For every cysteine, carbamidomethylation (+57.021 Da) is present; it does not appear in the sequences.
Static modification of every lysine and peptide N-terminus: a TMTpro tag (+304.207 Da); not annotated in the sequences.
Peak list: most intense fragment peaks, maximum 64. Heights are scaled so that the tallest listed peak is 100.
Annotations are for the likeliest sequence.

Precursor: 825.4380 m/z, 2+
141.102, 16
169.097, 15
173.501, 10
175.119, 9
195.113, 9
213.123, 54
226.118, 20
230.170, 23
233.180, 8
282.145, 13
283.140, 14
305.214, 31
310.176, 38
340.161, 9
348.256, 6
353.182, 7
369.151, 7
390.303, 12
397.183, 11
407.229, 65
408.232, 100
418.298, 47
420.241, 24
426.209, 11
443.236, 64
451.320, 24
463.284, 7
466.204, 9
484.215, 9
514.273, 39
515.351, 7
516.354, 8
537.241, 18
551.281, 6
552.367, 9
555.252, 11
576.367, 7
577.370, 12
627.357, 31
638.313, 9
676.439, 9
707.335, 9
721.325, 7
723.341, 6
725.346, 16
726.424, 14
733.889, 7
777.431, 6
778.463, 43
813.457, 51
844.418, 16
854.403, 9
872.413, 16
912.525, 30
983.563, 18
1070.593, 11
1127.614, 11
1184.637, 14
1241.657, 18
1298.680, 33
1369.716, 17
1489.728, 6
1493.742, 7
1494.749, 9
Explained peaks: cleaved tag at 305.21, b1 at 420.24, y1 at 451.32, b2 at 551.28, y2 at 552.37, b3 at 638.31, b4-H2O at 707.34, b4 at 725.35, y4 at 778.46, a5 at 844.42, b5-H2O at 854.40, b5 at 872.41
Peptide matches:
1. DMSSFPETK (fairly confident)
Molecular formula: C60[13C]14H118N12[15N]4O23S | Intensity explained: 17% | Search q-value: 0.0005 | Precursor neutral mass: 1648.861 Da | Stretches of unproven order: P6-E7

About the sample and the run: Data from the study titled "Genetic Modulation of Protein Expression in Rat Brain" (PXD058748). The specimen is from Rattus norvegicus. Experimental condition: material: whole brain. The sample was digested using trypsin. Precursors were fragmented using HCD; instrument: Orbitrap Fusion.